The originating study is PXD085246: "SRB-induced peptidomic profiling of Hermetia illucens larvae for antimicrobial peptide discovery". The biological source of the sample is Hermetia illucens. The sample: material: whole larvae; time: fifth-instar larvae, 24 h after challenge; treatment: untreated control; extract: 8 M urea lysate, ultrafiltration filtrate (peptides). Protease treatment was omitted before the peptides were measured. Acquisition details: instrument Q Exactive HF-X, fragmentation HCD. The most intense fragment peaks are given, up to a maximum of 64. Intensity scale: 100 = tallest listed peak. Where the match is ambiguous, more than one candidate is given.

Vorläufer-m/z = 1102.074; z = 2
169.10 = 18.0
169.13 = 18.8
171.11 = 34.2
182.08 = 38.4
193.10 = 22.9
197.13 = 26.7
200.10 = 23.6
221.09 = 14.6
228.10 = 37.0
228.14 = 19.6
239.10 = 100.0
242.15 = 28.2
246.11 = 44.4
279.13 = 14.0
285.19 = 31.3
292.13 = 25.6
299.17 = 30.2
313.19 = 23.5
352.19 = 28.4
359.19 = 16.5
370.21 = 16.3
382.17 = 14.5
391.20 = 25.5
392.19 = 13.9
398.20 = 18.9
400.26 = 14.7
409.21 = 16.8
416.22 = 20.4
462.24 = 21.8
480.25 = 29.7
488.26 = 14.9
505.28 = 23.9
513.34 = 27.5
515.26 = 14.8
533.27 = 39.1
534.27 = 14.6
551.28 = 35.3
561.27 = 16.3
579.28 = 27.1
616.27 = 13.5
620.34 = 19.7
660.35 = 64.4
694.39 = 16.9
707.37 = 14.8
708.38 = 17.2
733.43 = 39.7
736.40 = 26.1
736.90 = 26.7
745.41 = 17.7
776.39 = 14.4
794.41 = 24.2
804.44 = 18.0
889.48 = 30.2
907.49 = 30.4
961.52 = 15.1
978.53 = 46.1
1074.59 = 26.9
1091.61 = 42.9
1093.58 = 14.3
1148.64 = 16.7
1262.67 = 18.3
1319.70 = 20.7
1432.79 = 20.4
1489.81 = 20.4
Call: SSALGYKSLALGNGLGYAAGLGY
Posterior probability: 99%
Mods: none
Chemical formula: C100H155N25O31
Bonds covered: 19 of 22
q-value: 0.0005
From protein: Uncharacterized protein (HERILL_LOCUS8684, A0A7R8URU7)
Location: 66-88
Protein's organism: Hermetia illucens
Neutral mass: 2202.133 Da
Residues the ladder does not order: S1-A3, G12-N13
Ion assignments:
171.11  int(LG)
182.08  y_1
200.10  int(AAG)
221.09  y_2-H2O
228.10  b_3-H2O
228.14  int(GLG)
239.10  y_2
242.15  int(ALG)
246.11  b_3
292.13  int(GYA)
299.17  int(AGLG)
313.19  int(AAGL)
352.19  y_3
359.19  b_4
391.20  y_4-H2O
398.20  b_5-H2O
400.26  int(KSLA)
409.21  y_4
416.22  b_5
480.25  y_5
551.28  y_6
561.27  b_6-H2O
579.28  b_6
660.35  b_14++
707.37  b_7
708.38  b_15-NH3++
736.40  b_16-H2O++
736.90  b_16-NH3++
745.41  b_16++
776.39  b_8-H2O
794.41  b_8
889.48  b_9-H2O
907.49  b_9
978.53  b_10
1074.59  b_11-NH3
1091.61  b_11
1262.67  b_13
1319.70  b_14
1432.79  b_15
1489.81  b_16